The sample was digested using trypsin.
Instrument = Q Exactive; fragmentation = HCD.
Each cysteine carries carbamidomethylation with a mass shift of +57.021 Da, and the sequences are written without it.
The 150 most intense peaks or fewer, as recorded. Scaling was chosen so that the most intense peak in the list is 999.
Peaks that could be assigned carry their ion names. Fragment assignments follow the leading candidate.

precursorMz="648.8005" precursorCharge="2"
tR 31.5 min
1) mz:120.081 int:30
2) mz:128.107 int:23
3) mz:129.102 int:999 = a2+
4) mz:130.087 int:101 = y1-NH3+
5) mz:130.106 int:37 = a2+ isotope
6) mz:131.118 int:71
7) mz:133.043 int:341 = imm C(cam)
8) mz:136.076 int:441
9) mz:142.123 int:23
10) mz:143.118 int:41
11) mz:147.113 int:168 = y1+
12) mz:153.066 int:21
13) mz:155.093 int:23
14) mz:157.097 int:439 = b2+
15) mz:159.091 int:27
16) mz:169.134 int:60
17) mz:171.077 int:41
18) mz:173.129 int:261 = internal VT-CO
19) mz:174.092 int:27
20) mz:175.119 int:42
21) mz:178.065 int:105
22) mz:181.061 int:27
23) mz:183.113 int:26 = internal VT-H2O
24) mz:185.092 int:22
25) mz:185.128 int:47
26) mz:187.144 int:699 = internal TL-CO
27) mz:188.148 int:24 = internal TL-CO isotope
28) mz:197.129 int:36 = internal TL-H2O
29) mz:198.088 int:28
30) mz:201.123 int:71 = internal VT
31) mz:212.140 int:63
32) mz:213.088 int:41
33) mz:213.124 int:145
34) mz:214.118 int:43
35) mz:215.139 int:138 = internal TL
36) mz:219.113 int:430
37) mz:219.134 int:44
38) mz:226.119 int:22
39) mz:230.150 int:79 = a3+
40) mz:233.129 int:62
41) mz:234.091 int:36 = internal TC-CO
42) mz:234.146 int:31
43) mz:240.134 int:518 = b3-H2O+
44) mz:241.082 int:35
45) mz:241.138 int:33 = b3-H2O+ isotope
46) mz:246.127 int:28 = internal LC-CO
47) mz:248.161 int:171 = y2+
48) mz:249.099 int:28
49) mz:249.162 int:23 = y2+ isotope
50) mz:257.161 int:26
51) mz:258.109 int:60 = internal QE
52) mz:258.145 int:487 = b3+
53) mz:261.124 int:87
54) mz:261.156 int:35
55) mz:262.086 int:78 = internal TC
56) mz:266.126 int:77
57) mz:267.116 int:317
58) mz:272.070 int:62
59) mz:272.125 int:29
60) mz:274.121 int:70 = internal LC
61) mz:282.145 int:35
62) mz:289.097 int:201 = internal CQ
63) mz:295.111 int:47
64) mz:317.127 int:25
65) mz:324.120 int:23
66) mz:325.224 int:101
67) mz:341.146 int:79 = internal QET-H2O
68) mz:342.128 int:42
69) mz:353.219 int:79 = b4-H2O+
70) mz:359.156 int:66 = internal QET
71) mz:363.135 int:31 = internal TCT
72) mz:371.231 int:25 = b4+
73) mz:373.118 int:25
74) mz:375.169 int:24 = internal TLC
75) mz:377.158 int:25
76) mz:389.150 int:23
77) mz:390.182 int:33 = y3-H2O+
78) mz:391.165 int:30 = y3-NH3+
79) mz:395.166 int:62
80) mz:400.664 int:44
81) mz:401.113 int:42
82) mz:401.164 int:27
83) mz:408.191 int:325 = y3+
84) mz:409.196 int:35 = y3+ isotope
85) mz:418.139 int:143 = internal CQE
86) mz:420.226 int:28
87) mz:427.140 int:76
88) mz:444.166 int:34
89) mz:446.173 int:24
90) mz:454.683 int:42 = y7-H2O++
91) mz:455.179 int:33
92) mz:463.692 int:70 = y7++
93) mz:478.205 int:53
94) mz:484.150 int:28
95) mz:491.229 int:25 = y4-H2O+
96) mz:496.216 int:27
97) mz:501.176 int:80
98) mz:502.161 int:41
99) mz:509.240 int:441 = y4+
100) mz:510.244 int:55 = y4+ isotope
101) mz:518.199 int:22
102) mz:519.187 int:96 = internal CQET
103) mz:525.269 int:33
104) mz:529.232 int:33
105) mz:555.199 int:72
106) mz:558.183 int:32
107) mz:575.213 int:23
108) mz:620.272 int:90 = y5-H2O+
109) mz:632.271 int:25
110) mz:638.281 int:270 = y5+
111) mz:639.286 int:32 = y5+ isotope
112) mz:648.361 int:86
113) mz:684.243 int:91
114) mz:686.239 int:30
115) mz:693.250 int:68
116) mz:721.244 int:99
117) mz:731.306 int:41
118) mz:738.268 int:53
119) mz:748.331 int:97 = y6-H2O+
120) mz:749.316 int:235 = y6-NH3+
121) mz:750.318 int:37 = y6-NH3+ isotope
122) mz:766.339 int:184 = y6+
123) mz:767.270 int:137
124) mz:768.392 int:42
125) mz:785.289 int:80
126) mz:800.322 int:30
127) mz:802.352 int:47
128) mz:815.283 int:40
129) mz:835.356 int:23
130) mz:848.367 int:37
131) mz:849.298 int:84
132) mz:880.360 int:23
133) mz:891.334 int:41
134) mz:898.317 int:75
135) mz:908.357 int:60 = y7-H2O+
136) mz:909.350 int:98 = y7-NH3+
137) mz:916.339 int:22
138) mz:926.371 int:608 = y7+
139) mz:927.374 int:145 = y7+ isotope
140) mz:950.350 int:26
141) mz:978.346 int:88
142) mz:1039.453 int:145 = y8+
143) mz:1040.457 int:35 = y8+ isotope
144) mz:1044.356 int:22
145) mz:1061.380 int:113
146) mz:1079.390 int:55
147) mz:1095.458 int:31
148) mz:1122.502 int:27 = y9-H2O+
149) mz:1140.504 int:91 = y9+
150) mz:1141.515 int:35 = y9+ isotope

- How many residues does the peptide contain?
  A total of 11 residues.

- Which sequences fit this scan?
  GVTLCQETCTK 0.99

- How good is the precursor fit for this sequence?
  From the calculated m/z, 648.7998, an error of +1.1 ppm follows.

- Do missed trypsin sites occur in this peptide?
  Count: 0.